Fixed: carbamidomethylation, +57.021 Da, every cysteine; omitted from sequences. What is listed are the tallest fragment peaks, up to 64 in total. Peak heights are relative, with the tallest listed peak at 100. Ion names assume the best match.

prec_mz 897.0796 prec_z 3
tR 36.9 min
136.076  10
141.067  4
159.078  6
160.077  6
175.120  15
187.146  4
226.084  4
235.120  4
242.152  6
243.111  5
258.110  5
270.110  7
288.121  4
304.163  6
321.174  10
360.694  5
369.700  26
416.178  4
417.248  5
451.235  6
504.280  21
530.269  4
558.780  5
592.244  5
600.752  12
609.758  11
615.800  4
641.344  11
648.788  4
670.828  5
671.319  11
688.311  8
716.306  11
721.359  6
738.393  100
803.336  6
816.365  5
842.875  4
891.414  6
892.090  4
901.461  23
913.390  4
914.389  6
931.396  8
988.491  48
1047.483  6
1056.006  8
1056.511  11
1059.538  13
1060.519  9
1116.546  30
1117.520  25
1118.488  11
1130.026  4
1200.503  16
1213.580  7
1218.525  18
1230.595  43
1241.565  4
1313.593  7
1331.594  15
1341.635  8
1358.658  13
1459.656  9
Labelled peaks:
- y1, 175.120
- y2, 304.163
- y3, 417.248
- y4, 504.280
- y5, 641.344
- y5^2, 321.174
- y6, 738.393
- y6^2, 369.700
- y7, 901.461
- y7^2, 451.235
- y8, 988.491
- y9, 1059.538
- y9^2, 530.269
- y10, 1116.546
- y10^2, 558.780
- y11, 1230.595
- y11^2, 615.800
- y12, 1358.658
- y19^2, 1056.006
- b2, 159.078
- b3, 288.121
- b4, 416.178
- b6, 716.306
- b7, 803.336
- b8, 931.396
- b11^2, 609.758
- b12, 1331.594
- b13, 1459.656
- y6-H2O^2, 360.694
- y11-NH3, 1213.580
- y12-NH3, 1341.635
- y12-H2O^2, 670.828
- y12-NH3^2, 671.319
- y19-NH3^2, 1047.483
- b2-H2O, 141.067
- b3-H2O, 270.110
- b8-H2O, 913.390
- b11-H2O, 1200.503
- b11-H2O^2, 600.752
- b12-H2O, 1313.593
- b16-NH3^2, 842.875
- a6, 688.311
- prec-NH3^3, 891.414
- PH internal, 235.120
- LQ internal, 242.152
- QN internal, 243.111
- EQ internal, 258.110
- immonium Y, 136.076
- y19^2 iso1, 1056.511
Top candidate: GTEQYHSQGETLQNGASYPHSLER
Probability correct: 99%
PTMs: none; Molecular formula: C113H169N35O42; Theoretical neutral mass: 2688.2164 Da; Backbone bonds with an ion: 20 of 23; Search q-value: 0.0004; Order not fixed by the main ion series: G1-T2, G9-T11

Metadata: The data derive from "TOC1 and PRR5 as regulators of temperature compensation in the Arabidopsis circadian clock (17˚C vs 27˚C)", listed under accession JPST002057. Source organism: Arabidopsis thaliana. Digestion was done with trypsin. Which instrument and fragmentation? Orbitrap Exploris 480 and HCD.